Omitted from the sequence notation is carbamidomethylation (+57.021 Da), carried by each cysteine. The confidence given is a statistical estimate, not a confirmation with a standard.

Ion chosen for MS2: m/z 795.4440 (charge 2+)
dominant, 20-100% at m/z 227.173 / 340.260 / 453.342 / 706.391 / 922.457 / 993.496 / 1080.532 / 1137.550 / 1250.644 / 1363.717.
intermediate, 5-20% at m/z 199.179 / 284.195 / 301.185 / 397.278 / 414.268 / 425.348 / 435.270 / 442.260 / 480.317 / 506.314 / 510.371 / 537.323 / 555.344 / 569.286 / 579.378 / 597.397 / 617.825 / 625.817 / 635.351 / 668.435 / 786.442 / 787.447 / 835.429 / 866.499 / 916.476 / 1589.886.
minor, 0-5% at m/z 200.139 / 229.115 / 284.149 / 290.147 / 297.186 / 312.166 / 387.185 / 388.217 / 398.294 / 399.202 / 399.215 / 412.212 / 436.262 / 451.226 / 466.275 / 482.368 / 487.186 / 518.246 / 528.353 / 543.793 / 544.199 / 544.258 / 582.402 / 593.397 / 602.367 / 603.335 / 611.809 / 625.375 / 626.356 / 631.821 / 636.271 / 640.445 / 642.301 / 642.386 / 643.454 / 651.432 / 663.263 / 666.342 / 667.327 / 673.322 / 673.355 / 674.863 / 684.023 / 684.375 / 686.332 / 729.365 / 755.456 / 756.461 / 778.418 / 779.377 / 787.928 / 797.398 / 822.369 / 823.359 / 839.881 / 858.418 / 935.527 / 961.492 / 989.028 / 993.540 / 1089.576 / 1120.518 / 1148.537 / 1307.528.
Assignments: 435.270 -> y3 +FLR; 506.314 -> y4 +A; 635.351 -> y5 +E; 706.391 -> y6 +A; 835.429 -> y7 +E; 922.457 -> y8 +S; 993.496 -> y9 +A; 1080.532 -> y10 +S; 1137.550 -> y11 +G; 569.286 -> y11^2; 1250.644 -> y12 +I; 625.817 -> y12^2; 1363.717 -> y13 +I; 227.173 -> b2 +LL; 340.260 -> b3 +I; 453.342 -> b4 +I; 510.371 -> b5 +G; 597.397 -> b6 +S; 668.435 -> b7 +A; 755.456 -> b8 +S; 1120.518 -> y11-NH3; 673.355 -> y13-H2O^2; 579.378 -> b6-H2O; 866.499 -> b9-H2O; 199.179 -> a2; 425.348 -> a4; 482.368 -> a5; 786.442 -> precursor-H2O^2; 1589.886 -> precursor; 284.195 -> int. IIG; 397.278 -> int. LIIG
Best candidate: LLIIGSASEAEAFLR
Match confidence: 0.99
Formula: C72H120N18O22 | Precursor error: -5.7 ppm | Intensity explained: 72% | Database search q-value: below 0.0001 | Source protein: UDP-N-acetylglucosamine 4,6-dehydratase/UDP-D-quinovosamine 4-dehydrogenase (CCNA_03316, A0A0H3CEK5) | Measured neutral mass: 1588.873 Da

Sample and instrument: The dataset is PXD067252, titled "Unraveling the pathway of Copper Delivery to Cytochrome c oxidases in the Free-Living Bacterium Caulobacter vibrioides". Origin (species): Caulobacter vibrioides NA1000. Sample details: strain: NA1000; material: whole cells. Proteins were cut into peptides with trypsin. Note that the instrument was timsTOF Pro.